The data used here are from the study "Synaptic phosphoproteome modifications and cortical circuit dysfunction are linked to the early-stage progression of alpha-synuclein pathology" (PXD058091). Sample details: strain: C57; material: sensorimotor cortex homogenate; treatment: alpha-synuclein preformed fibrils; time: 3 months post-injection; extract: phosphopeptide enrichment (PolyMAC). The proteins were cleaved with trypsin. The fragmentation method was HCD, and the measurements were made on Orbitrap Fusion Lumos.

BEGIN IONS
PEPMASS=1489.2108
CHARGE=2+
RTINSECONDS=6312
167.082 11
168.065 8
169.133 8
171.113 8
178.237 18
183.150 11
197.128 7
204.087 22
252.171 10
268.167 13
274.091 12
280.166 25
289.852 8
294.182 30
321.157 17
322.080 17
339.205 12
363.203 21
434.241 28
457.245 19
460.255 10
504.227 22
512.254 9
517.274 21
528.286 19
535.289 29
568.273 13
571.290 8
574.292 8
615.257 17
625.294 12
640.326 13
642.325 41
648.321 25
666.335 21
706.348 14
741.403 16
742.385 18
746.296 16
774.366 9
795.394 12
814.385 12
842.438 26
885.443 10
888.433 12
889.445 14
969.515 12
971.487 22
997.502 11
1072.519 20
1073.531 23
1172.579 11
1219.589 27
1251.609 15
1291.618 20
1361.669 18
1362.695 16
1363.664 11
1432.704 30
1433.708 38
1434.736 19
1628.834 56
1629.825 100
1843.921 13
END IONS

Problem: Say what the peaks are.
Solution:
y2 +FK	294.18
y3 +Y	457.25
y4 +A	528.29
y5 +N	642.33
y6 +V	741.40
y7 +T	842.44
y8 +E	971.49
y9 +T	1072.52
y10 +F	1219.59
y12 +AA	1361.67
y13 +A	1432.70
y15 +PV	1628.83
b3 +GPS[+79.9663]	322.08
y5-NH3	625.29
b4-H3PO4	321.16
b5-H3PO4	434.24
b6-H3PO4	535.29
b6-H2O	615.26
b7-H3PO4	666.34
b7-H2O	746.30
b13-H3PO4	1251.61
internal-PV-CO	169.13
internal-VA	171.11
internal-PV	197.13
internal-PVA	268.17
internal-PVAA	339.21
internal-PLTMGA	571.29
y9 13C	1073.53
y13 13C	1433.71
y15 13C	1629.83

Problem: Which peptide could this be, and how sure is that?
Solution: GPS[+79.9663]PLTMGAQDTLPVAAAFTETVNAYFK
Estimated probability: 0.99

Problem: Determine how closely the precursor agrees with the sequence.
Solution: The calculated value is m/z 1489.2063, and the resulting error is +3.0 ppm.

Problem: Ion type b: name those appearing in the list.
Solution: b3.